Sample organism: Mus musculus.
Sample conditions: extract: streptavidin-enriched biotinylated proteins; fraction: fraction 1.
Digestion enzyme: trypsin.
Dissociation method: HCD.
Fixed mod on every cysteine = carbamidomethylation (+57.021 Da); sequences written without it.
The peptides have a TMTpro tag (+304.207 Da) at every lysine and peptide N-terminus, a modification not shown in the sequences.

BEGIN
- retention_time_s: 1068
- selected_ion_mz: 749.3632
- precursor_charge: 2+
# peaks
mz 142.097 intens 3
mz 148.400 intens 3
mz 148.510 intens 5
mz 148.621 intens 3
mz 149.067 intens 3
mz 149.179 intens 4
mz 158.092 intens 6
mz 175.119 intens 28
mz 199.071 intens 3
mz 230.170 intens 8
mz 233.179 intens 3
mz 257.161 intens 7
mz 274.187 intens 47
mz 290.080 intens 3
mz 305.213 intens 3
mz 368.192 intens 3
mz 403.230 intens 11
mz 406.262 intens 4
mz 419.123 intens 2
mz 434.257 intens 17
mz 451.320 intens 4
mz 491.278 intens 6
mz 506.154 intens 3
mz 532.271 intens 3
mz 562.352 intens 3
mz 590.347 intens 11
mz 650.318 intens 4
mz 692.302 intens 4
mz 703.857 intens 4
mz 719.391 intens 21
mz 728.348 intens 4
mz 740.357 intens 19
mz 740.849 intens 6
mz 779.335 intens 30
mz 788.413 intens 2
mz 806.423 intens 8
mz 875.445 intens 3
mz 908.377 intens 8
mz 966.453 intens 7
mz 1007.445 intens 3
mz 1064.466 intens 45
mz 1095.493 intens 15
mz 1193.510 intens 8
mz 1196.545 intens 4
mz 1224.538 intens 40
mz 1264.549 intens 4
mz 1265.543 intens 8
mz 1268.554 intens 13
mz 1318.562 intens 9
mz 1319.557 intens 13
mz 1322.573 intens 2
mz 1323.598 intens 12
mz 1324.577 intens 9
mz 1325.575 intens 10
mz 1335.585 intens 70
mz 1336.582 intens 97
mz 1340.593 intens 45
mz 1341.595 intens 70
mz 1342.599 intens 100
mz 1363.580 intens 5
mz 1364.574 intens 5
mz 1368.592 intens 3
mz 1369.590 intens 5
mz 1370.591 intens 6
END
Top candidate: EGVESCEEVR
Confidence: almost certain
Runners-up: n/a
Bonds covered: 9 of 9 | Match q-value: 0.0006 | Observed mass: 1496.712 Da | Termini: one end was not made by the enzyme
Peak annotations:
158.092,y1-NH3
175.119,y1
257.161,y2-NH3
274.187,y2
305.213,intact tag
403.230,y3
406.262,a1
419.123,int CEE
434.257,b1
491.278,b2
506.154,int ESCE
532.271,y4
562.352,a3
590.347,b3
692.302,y5
719.391,b4
740.357,prec-H2O 2+
740.849,prec-NH3 2+
779.335,y6
788.413,b5-H2O
806.423,b5
908.377,y7
966.453,b6
1007.445,y8
1064.466,y9
1095.493,b7
1196.545,a8
1224.538,b8
1323.598,b9